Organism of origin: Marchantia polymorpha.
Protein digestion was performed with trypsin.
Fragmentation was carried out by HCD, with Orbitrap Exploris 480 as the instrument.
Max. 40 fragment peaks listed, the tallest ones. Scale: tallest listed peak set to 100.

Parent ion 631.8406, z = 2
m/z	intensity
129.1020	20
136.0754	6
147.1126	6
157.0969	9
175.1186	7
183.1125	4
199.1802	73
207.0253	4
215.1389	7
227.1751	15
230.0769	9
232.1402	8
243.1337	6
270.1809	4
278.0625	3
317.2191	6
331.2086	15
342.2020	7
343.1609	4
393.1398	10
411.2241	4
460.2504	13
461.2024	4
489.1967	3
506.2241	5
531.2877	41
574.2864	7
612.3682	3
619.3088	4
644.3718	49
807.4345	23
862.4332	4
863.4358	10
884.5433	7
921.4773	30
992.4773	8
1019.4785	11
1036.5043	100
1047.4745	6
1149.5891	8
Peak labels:
y1 +R: 175.1186
y2 +G: 232.1402
y3 +V: 331.2086
y4 +E: 460.2504
y5 +A: 531.2877
y6 +L: 644.3718
y7 +Y: 807.4345
y8 +N: 921.4773
y9 +D: 1036.5043
y10 +I: 1149.5891
b2 +LI: 227.1751
b3 +D: 342.2020
b5 +NY: 619.3088
y9-NH3: 1019.4785
a2: 199.1802
int(VG-CO): 129.1020
int(VG): 157.0969
int(DN): 230.0769
int(IDN): 343.1609
int(DNY): 393.1398
int(IDNY): 506.2241
immonium Y: 136.0754
Leading candidate: LIDNYLAEVGR, probability 99%
Modifications: none
Elemental formula: C56H91N15O18
Monoisotopic mass: 1261.6667 Da
Error: -0.0 ppm
Backbone bonds with an ion: 10 of 10
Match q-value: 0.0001
Taxon: Marchantia polymorpha